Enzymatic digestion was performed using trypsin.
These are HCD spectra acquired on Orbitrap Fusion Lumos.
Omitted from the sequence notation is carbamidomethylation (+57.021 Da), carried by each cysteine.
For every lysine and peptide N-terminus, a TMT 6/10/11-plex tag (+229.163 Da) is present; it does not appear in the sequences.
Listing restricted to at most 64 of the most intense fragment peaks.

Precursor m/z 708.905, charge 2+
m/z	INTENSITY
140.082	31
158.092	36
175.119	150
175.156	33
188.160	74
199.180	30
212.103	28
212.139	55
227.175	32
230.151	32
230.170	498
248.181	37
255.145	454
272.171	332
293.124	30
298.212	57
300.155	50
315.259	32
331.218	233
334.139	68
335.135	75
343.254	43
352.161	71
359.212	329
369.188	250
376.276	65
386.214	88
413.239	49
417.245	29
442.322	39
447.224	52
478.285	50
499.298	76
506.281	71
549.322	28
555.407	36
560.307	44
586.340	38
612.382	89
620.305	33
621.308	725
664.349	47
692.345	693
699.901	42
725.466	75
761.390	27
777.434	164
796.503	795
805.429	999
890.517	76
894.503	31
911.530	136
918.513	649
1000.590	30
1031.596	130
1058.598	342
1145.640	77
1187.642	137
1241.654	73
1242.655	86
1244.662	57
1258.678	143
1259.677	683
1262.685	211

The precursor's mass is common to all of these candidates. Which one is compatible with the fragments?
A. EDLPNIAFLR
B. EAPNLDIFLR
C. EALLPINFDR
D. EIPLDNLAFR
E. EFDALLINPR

Best fit: E
A count of matched b and y ions gives 3 for A, 4 for B, 5 for C, 3 for D and 17 for E.

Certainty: very strong, 99%
Peak annotations: 158.092: y1-NH3+ | 175.119: y1+ | 199.180: int LL-CO | 212.103: int NP | 227.175: int LL | 230.170: tag ion | 255.145: y2-NH3+ | 272.171: y2+ | 298.212: int ALL | 300.155: int DAL | 331.218: a1+ | 334.139: int FDA | 359.212: b1+ | 369.188: y3-NH3+ | 386.214: y3+ | 413.239: int DALL | 447.224: int FDAL | 478.285: a2+ | 499.298: y4+ | 506.281: b2+ | 612.382: y5+ | 621.308: b3+ | 664.349: a4+ | 692.345: b4+ | 699.901: parent-H2O++ | 725.466: y6+ | 777.434: a5+ | 796.503: y7+ | 805.429: b5+ | 890.517: a6+ | 894.503: y8-NH3+ | 911.530: y8+ | 918.513: b6+ | 1031.596: b7+ | 1058.598: y9+ | 1145.640: b8+